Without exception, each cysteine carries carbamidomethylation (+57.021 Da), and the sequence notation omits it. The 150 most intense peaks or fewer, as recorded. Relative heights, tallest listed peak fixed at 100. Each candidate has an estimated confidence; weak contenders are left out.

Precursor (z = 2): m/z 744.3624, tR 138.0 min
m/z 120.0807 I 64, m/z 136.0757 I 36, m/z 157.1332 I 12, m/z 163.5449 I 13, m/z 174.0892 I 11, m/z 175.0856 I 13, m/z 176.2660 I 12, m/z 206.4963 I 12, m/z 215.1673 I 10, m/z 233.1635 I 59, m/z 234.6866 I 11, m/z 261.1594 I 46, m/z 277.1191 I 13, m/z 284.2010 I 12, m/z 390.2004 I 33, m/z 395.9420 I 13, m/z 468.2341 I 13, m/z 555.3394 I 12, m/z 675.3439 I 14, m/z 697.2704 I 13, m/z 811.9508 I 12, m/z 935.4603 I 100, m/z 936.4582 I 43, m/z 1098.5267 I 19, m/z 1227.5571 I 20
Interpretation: LFEYPYADNSLR
Match confidence: strong
Could also be: nothing close
Monoisotopic mass: 1486.7092 Da; Explained intensity: 75%; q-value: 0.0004; Organism: Physcomitrium patens; Measured neutral mass: 1486.710 Da
Matched peaks: 935.4603 [y(8)]; 120.0807 [imm. F]; 233.1635 [a(2)]; 261.1594 [b(2)]; 936.4582 [y(8) isotope]; 136.0757 [imm. Y]; 390.2004 [b(3)]; 1227.5571 [y(10)]; 1098.5267 [y(9)]; 675.3439 [y(6)]; 277.1191 [internal-FE]; 468.2341 [y(8)^2]

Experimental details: Origin (species): Physcomitrium patens. Conditions of this sample: material: protonema; treatment: high light; time: 1 h; mixed genotypes: wild type background (plastid roGFP2 sensor line) and gr1 knockout. Digestion enzyme: trypsin. Spectra were recorded on Q Exactive using HCD fragmentation.